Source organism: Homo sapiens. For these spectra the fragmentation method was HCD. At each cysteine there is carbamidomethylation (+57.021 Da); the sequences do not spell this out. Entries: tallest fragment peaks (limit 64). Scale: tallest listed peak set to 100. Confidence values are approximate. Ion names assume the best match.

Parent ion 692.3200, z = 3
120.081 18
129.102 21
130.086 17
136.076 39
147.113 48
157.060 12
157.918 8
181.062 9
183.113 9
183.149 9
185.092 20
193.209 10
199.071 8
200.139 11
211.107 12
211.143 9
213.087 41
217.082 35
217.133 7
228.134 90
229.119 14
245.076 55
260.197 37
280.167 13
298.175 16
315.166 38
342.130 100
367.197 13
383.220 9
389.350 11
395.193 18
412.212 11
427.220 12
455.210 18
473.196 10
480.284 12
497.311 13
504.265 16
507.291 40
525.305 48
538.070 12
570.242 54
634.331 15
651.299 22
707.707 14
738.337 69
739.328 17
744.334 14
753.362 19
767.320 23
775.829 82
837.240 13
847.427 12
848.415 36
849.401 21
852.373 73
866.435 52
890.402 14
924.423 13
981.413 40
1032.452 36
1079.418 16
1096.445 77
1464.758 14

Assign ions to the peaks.
147.113 y1+ +K | 260.197 y2+ +I | 504.265 y4+ +ED | 651.299 y5+ +M(ox) | 738.337 y6+ +S | 852.373 y7+ +N | 981.413 y8+ +E | 1096.445 y9+ +D | 775.829 y13++ | 924.423 y16++ +SPL | 228.134 b2+ +LN | 315.166 b3+ +S | 412.212 b4+ +P | 525.305 b5+ +L | 866.435 b8+ +PDE | 129.102 y1-H2O+ | 130.086 y1-NH3+ | 1032.452 y9-CH4SO+ | 1079.418 y9-NH3+ | 767.320 y13-NH3++ | 211.107 b2-NH3+ | 395.193 b4-NH3+ | 507.291 b5-H2O+ | 848.415 b8-H2O+ | 849.401 b8-NH3+ | 200.139 a2+ | 497.311 a5+ | 183.149 int(PL-CO) | 185.092 int(SP) | 211.143 int(PL) | 213.087 int(PD) | 217.082 int(DE-CO) | 229.119 int(ID) | 245.076 int(DE) | 280.167 int(SPL-H2O) | 298.175 int(SPL) | 342.130 int(PDE) | 455.210 int(LPDE) | 570.242 int(PDEID)

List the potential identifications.
LNSPLPDEIDENSM(ox)EDIK
Confidence: 99%

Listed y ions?
y1, y2, y4, y5, y6, y7, y8, y9, y13 and y16.